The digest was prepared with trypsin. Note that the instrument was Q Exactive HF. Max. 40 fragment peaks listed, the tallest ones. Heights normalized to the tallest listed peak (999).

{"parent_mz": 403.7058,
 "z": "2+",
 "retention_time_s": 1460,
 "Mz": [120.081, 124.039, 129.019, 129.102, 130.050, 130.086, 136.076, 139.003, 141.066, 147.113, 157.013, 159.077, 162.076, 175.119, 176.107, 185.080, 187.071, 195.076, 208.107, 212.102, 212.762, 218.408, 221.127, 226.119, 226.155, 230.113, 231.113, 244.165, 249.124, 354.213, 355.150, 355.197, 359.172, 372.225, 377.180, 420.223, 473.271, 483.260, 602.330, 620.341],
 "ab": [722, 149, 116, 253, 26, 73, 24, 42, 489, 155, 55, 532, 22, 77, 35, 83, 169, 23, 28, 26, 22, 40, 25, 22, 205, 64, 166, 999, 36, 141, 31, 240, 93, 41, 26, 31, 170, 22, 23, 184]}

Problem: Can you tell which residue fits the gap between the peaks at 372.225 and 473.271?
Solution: Gap 101.046: threonine (T), residue mass 101.048.

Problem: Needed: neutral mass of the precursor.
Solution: 805.397 Da, which is the difference m/z − 1.00728 multiplied by 2.

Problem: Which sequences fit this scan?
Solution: {"GEFTQPK": 0.99}

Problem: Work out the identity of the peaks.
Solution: immonium F = 120.08, y1-H2O = 129.10, y1-NH3 = 130.09, y1 = 147.11, a2 = 159.08, b2 = 187.07, internal TQ-H2O = 212.10, internal FT-CO = 221.13, internal QP = 226.12, y2-H2O = 226.16, internal TQ = 230.11, internal FT-H2O = 231.11, y2 = 244.17, internal FT = 249.12, y3-H2O = 354.21, y3-NH3 = 355.20, internal FTQ-H2O = 359.17, y3 = 372.23, internal FTQ = 377.18, y4 = 473.27, y5-H2O = 602.33, y5 = 620.34